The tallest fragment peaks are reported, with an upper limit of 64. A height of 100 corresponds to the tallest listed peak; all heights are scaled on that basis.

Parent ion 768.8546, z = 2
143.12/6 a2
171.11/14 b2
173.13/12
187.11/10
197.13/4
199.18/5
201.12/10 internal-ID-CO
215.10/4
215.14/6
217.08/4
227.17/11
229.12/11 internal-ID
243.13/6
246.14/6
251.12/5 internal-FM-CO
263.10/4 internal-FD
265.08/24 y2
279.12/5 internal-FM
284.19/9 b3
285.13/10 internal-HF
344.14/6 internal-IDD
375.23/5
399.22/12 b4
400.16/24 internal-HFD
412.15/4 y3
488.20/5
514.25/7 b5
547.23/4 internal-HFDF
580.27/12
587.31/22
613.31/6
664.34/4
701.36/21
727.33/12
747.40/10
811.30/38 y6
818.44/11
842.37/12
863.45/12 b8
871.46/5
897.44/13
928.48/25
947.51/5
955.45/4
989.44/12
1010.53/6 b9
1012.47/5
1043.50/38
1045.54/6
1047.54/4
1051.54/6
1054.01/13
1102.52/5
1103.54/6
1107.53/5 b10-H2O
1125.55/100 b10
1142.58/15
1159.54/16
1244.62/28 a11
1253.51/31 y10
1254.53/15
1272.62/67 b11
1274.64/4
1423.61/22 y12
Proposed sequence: LGIDDLVHFDFMD
Match confidence: near certain, 99%
Not ruled out: none
PTMs: none
Calculated mass: 1535.6966 Da
Intensity explained: 55%
Backbone bonds with an ion: 10 of 12
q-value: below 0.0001
Species: Homo sapiens
Specificity: one end was not made by the enzyme
Order not shown by the fragments: L6-V7, M12-D13

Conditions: Taxon: Homo sapiens. Digested with trypsin. What were the spectra measured on? Q Exactive. Fragments with a clear isotope pattern were recalculated as singly charged ions.